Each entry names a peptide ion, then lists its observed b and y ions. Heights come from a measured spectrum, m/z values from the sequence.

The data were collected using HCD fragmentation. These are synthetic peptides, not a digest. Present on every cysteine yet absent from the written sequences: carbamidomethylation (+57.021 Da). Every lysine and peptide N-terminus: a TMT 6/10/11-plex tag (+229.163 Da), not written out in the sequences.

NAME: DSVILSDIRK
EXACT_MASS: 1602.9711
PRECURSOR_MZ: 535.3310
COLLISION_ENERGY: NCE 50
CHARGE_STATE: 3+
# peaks
266.692 = 40 <y2^2+>
323.234 = 470 <y3^2+>
345.197 = 440 <b1>
376.276 = 550 <y1>
432.229 = 1000 <b2>
531.298 = 940 <b3>
532.377 = 20 <y2>
630.398 = 10 <y9^2+>
644.382 = 380 <b4>
645.461 = 80 <y3>
757.466 = 60 <b5>
844.498 = 20 <b6>
847.520 = 20 <y5>
959.525 = 80 <b7>
1073.688 = 30 <y7>

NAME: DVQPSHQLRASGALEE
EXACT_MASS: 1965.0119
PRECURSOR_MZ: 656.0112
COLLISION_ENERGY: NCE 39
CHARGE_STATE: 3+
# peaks
148.060 = 500 <y1>
277.103 = 50 <y2>
345.197 = 760 <b1>
444.266 = 570 <b2>
447.238 = 120 <b6^2+>
511.267 = 240 <b7^2+>
567.809 = 80 <b8^2+>
572.324 = 1000 <b3>
645.859 = 120 <b9^2+>
669.377 = 60 <b4>
681.378 = 30 <b10^2+>
724.894 = 70 <b11^2+>
753.405 = 650 <b12^2+>
756.409 = 230 <b5>
788.923 = 760 <b13^2+>
845.465 = 110 <b14^2+>
893.468 = 70 <b6>
909.987 = 30 <b15^2+>
945.500 = 70 <y9>
1073.559 = 90 <y10>
1134.610 = 30 <b8>
1210.617 = 30 <y11>
1297.650 = 10 <y12>
1394.702 = 40 <y13>
1505.802 = 40 <b12>

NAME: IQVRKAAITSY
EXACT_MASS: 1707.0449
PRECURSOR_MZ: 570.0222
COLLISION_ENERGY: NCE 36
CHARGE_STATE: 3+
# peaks
182.081 = 949 <y1>
269.113 = 744 <y2>
343.254 = 461 <b1>
363.745 = 128 <b4^2+>
370.161 = 128 <y3>
471.313 = 1000 <b2>
577.892 = 385 <b6^2+>
613.411 = 718 <b7^2+>
669.953 = 513 <b8^2+>
683.406 = 436 <y10^2+>
720.477 = 436 <b9^2+>
726.482 = 103 <b4>
763.993 = 154 <b10^2+>
982.577 = 128 <y7>